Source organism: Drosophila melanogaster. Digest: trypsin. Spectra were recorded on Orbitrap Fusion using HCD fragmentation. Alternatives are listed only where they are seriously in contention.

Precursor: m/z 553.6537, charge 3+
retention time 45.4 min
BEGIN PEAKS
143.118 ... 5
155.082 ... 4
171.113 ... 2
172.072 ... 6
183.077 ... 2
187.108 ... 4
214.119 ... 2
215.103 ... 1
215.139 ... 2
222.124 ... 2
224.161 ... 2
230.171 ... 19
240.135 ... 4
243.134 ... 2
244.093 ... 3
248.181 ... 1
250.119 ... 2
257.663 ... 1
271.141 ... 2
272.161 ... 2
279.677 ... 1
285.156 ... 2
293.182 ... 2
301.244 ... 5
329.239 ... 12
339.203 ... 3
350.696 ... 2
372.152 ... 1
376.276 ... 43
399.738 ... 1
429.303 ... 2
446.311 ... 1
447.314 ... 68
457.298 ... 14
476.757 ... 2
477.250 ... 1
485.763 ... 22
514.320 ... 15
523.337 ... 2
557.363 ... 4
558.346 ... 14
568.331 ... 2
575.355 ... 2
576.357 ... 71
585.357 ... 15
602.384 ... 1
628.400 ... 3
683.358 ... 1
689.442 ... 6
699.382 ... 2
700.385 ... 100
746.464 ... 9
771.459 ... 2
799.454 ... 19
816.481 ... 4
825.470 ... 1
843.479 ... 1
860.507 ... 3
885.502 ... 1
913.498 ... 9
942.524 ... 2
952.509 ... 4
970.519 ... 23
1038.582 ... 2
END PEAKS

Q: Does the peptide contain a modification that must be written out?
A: Yes, the following: a TMT 6/10/11-plex tag on the N-terminus and a TMT 6/10/11-plex tag on K12.

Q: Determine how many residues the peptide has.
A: Residues: 12.

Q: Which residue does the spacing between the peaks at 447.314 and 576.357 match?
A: The residue mass of glutamate (E) is 129.043, which matches the gap of 129.043.

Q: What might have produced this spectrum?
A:
1. [TMT6plex]-VQGADVNGLEAK[TMT6plex] (confident)

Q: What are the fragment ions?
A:
143.118 int(GL-CO)
171.113 int(GL)
172.072 int(NG)
187.108 int(DV-CO)
214.119 int(VN)
215.103 int(DV)
215.139 int(LE-CO)
224.161 y2(2+)
230.171 cleaved tag
243.134 int(LE)
244.093 int(GAD)
271.141 int(VNG)
279.677 y3-H2O(2+)
285.156 int(NGL)
301.244 a1
329.239 b1
372.152 int(QGAD)
376.276 y1
429.303 a2
447.314 y2
457.298 b2
514.320 b3
557.363 a4
558.346 y3-H2O
568.331 b4-NH3
576.357 y3
585.357 b4
683.358 b5-NH3
689.442 y4
700.385 b5
746.464 y5
771.459 a6
799.454 b6
843.479 y6-NH3
860.507 y6
885.502 a7
913.498 b7
942.524 a8
952.509 b8-H2O
970.519 b8

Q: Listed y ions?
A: y1, y2, y3, y4, y5 and y6.

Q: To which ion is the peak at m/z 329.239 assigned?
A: It is b1 at m/z 329.239: the first residue (V), charge 1+.

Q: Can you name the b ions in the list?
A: b1, b2, b3, b4, b5, b6, b7 and b8.

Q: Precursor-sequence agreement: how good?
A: Computed m/z 553.6541, giving -0.7 ppm error.